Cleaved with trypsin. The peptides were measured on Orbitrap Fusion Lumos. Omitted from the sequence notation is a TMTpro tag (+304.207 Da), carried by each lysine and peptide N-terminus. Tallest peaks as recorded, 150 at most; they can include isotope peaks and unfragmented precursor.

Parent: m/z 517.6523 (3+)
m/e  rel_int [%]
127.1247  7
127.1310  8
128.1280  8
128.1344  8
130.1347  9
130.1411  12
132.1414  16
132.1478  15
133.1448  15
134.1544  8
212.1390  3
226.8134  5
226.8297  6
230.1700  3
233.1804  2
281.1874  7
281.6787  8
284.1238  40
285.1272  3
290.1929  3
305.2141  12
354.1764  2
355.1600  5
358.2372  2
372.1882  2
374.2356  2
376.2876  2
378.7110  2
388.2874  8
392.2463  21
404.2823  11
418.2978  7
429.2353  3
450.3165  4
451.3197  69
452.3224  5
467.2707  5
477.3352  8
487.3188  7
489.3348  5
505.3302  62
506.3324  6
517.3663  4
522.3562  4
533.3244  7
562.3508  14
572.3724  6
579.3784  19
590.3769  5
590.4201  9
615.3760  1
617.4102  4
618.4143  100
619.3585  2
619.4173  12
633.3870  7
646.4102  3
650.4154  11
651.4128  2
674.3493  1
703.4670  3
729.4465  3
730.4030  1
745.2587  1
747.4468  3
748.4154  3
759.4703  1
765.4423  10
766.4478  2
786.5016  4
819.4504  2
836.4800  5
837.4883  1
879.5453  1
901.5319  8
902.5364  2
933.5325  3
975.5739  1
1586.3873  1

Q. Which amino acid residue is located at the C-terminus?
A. Lysine (K)

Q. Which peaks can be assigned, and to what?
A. b3 (618.4143); y1 (451.3197); b2 (505.3302); int(PAD) (284.1238); b1 (392.2463); y2 (579.3784); reporter (132.1414); reporter (132.1478); reporter (133.1448); y2-17 (562.3508); b3 M+1 (619.4173); reporter (130.1411); cleaved tag (305.2141); y3 (650.4154); y4 (765.4423); a3 (590.4201); reporter (130.1347); a2 (477.3352); reporter (127.1310); b6 (901.5319); y2-17^2 (281.6787); reporter (134.1544); reporter (128.1280); reporter (128.1344); b2-18 (487.3188); reporter (127.1247); y3-17 (633.3870); b2 M+1 (506.3324); int(PADA) (355.1600); y1 M+1 (452.3224); y5 (836.4800); y6^2 (467.2707); b5 (786.5016); int(PAD) M+1 (285.1272); y2^2 (290.1929); y4-17 (748.4154); y6 (933.5325); y3 M+1 (651.4128); y5-17 (819.4504); y4 M+1 (766.4478); b6 M+1 (902.5364); y5 M+1 (837.4883)

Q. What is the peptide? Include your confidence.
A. SLLPADAQK
Match confidence: secure

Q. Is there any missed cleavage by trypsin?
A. Missed cleavages: none.

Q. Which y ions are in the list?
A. y1, y2, y3, y4, y5 and y6.

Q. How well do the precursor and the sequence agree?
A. m/z (calc) = 517.6514; error = +1.7 ppm.

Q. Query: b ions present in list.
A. b1, b2, b3, b5 and b6.